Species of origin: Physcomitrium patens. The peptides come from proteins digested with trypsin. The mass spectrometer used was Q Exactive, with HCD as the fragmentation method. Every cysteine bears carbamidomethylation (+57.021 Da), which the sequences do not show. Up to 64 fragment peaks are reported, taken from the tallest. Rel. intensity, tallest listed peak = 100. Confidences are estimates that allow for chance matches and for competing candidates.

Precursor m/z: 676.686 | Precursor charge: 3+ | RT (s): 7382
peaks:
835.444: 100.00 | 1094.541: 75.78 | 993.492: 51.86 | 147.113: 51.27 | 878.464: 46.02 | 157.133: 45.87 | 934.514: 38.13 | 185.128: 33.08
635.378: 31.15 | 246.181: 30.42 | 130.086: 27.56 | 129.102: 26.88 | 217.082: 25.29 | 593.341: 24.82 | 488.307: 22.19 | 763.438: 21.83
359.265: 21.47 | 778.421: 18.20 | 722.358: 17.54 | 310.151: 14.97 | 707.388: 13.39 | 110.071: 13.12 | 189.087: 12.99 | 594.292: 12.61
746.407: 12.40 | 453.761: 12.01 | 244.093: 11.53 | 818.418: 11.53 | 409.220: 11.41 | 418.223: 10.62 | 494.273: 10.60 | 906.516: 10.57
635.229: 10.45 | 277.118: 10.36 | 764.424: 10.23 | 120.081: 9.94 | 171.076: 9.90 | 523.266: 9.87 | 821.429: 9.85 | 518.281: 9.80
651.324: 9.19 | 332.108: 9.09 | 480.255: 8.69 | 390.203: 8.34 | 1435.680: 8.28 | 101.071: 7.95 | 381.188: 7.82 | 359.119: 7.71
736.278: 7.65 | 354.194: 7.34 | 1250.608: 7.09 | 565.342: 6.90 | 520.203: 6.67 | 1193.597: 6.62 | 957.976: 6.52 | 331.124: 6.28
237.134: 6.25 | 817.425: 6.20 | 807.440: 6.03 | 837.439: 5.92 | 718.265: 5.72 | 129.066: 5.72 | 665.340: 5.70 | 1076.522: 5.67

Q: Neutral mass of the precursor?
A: Multiplying (m/z − 1.00728) by 3 gives a neutral mass of 2027.036 Da.

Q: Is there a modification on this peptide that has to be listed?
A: None.

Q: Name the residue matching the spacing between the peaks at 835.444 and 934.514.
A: The distance between the peaks is 99.070, which fits the residue mass of valine (V), 99.068.

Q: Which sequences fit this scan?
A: LAATHVNAGVTDDQFEIVK
Confidence: 0.99
Next best: none found

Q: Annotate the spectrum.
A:
| m/z | ion |
|---|---|
| 147.113 | y1 |
| 246.181 | y2 |
| 359.265 | y3 |
| 488.307 | y4 |
| 635.378 | y5 |
| 763.438 | y6 |
| 878.464 | y7 |
| 993.492 | y8 |
| 1094.541 | y9 |
| 1193.597 | y10 |
| 1250.608 | y11 |
| 957.976 | y18 2+ |
| 185.128 | b2 |
| 494.273 | b5 |
| 593.341 | b6 |
| 707.388 | b7 |
| 354.194 | b7 2+ |
| 778.421 | b8 |
| 835.444 | b9 |
| 418.223 | b9 2+ |
| 934.514 | b10 |
| 518.281 | b11 2+ |
| 129.102 | y1-H2O |
| 130.086 | y1-NH3 |
| 746.407 | y6-NH3 |
| 1076.522 | y9-H2O |
| 817.425 | b9-H2O |
| 818.418 | b9-NH3 |
| 409.220 | b9-H2O 2+ |
| 157.133 | a2 |
| 565.342 | a6 |
| 906.516 | a10 |
| 129.066 | int AG |
| 189.087 | int TD-CO |
| 217.082 | int TD |
| 237.134 | int HV |
| 244.093 | int DQ |
| 277.118 | int FE |
| 310.151 | int ATH |
| 332.108 | int TDD |
| 359.119 | int DDQ |
| 381.188 | int AATH |
| 390.203 | int FEI |
| 520.203 | int DQFE |
| 101.071 | imm. Q |
| 110.071 | imm. H |
| 120.081 | imm. F |

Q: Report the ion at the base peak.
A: m/z 835.444 is identified as b9, representing the first 9 residues (LAATHVNAG), charge 1+.

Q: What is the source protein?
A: Anaerobic nitrite reductase GLB0 (GLB0, Q9M630), residues 115 to 133.

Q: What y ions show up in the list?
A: y1, y2, y3, y4, y5, y6, y7, y8, y9, y10, y11 and y18.